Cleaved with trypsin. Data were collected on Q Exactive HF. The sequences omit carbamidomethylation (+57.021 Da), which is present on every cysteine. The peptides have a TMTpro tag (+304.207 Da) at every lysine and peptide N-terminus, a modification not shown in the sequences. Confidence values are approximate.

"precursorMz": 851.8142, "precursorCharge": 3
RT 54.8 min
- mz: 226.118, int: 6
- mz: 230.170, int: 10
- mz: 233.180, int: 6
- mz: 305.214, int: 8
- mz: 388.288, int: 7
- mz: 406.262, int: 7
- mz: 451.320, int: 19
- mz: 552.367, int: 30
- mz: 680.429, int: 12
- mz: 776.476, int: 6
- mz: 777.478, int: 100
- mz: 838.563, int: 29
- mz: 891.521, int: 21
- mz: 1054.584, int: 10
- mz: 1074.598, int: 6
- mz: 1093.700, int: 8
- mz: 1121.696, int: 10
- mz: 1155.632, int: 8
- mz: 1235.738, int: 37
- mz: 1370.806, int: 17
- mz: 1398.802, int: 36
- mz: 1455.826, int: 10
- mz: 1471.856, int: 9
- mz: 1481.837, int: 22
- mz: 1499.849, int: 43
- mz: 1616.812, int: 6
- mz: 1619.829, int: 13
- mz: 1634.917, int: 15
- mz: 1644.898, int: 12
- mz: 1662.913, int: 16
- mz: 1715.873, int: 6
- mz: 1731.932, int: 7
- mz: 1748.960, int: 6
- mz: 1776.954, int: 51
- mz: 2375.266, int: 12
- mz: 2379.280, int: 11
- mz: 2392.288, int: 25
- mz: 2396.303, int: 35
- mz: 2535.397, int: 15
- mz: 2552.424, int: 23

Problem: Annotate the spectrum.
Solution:
451.320,y1 +K
552.367,y2 +T
680.429,y3 +Q
777.478,y4 +P
891.521,y5 +N
1054.584,y6 +Y
1155.632,y7 +T
1715.873,y11
1074.598,y12++ +K
406.262,b1 +T
838.563,b2 +K
1121.696,b4 +PW
1235.738,b5 +N
1398.802,b6 +Y
1499.849,b7 +T
1662.913,b8 +Y
1776.954,b9 +N
1481.837,b7-H2O
1644.898,b8-H2O
1093.700,a4
1370.806,a6
1471.856,a7
1634.917,a8
1748.960,a9
226.118,int. PQ
305.214,whole tag

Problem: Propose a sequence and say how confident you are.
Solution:
1. TKPWNYTYNPQTK 99%

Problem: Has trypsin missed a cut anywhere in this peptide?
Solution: There are none.